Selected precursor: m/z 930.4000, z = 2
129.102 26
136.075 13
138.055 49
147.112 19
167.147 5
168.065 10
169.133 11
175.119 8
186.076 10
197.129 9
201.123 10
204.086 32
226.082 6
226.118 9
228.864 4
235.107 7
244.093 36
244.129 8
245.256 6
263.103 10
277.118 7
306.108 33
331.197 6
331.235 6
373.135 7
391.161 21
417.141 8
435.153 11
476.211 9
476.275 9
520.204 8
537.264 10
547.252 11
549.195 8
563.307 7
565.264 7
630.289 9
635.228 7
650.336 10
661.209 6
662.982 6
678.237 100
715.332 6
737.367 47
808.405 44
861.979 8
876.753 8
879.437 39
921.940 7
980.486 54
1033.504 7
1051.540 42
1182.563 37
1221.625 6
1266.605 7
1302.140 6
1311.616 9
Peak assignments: {"y1": 147.11, "y4": 476.28, "y5": 563.31, "y6": 650.34, "y7": 737.37, "y8": 808.41, "y9": 879.44, "y10": 980.49, "y11": 1051.54, "y12": 1182.56, "y13": 1311.62, "b2": 306.11, "b3": 435.15, "b4": 549.20, "b5": 678.24, "y1-H2O": 129.10, "y11-H2O": 1033.50, "b3-H2O": 417.14, "b5-NH3": 661.21, "int SL": 201.12, "int EN-H2O": 226.08, "int ATA-H2O": 226.12, "int EN": 244.09, "int ATA": 244.13, "int FE": 277.12, "int ENE": 373.14, "int FEN": 391.16, "int FENE": 520.20}
Sequence: (carb)-DFENEMATAASSSSLEK
ID confidence: very high, 99%
Precursor error: -2.0 ppm | Explained intensity: 68% | Precursor neutral mass: 1858.785 Da

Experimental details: Species: Homo sapiens. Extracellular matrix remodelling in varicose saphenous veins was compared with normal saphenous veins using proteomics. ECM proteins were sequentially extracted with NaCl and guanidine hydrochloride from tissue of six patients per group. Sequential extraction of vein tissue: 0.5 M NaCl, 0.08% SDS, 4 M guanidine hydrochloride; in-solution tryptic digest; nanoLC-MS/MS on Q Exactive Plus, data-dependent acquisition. Experimental condition: material: saphenous vein tissue; clinical group: varicose vein; extract: 4 M guanidine hydrochloride extract. MS2 fragmentation method: HCD.